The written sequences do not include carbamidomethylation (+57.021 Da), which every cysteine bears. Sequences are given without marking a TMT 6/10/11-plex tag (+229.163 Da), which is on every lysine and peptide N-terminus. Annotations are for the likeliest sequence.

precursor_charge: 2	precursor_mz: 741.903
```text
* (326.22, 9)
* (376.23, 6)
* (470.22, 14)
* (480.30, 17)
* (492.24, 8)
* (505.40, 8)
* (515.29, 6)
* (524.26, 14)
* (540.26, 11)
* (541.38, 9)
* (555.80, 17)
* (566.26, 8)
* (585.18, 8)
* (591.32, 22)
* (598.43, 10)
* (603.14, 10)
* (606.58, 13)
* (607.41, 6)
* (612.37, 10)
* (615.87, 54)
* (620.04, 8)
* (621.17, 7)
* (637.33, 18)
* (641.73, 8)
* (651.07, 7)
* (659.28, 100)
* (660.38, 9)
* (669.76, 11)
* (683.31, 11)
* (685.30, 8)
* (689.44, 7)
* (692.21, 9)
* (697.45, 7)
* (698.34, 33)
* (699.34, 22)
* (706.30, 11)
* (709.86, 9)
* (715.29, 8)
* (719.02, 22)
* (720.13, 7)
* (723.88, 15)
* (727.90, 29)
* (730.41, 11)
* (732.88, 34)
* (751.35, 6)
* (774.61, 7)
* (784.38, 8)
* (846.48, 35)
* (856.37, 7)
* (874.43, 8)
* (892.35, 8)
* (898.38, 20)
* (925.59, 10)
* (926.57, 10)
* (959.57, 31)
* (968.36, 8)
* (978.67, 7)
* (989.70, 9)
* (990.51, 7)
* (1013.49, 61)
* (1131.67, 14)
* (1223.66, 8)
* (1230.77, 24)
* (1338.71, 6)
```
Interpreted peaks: 515.29 b3 | 524.26 y5 | 637.33 y6 | 732.88 prec-H2O++ | 784.38 y7 | 846.48 b6 | 959.57 b7 | 1131.67 b9 | 1230.77 b10
Call: DGILAFIGDVSF - confident, 99%
Elemental formula: C67[13C]4H108N13[15N]O20 | Share of listed intensity explained: 19% | Bonds covered: 6 of 11 | Precursor neutral mass: 1481.791 Da | Specificity: one end was not made by the enzyme

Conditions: In terms of species, the sample is from Rattus norvegicus. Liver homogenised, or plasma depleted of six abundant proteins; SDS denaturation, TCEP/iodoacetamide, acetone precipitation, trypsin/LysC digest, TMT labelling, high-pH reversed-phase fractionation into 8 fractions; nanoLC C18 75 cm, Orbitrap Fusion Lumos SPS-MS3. Experimental condition: strain: Han Wistar (RjHan:WI); time: 12 weeks on diet; diet: CDAA and CSAA animals mixed in one TMT plex. Proteins were digested with trypsin. Instrument: Orbitrap Fusion Lumos, CID. Expect fragment mass errors of up to 0.5 m/z.